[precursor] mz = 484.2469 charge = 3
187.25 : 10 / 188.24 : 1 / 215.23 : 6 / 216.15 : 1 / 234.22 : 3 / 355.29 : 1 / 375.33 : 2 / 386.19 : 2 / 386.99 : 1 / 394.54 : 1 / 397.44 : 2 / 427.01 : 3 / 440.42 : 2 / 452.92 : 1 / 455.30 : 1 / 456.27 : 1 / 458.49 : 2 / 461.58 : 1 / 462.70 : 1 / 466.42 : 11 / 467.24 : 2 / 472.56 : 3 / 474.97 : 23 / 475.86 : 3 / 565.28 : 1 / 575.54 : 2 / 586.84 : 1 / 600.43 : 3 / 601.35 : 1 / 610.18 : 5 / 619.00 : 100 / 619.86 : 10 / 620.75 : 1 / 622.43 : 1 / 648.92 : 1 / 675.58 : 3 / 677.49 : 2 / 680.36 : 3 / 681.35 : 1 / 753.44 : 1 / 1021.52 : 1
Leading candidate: TISKVEIDDTDSK (confidence 99%)
Chemical formula: C60H103N15O26 | Theoretical neutral mass: 1449.7199 Da | Bond coverage: 4 of 12 | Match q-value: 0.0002 | Order taken from the database: S3-I7, D8-D11, S12-K13
What each peak is: a2+ at 187.25, b2+ at 215.23, y2+ at 234.22, b11-H2O++ at 600.43, y11++ at 619.00, y12++ at 675.58, y6+ at 680.36, y6+ isotope at 681.35

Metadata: Species listed for the study: Bathymodiolus thermophilus and Bathymodiolus azoricus. Protease for the digest: trypsin. Fragment m/z values are accurate only to about 0.5.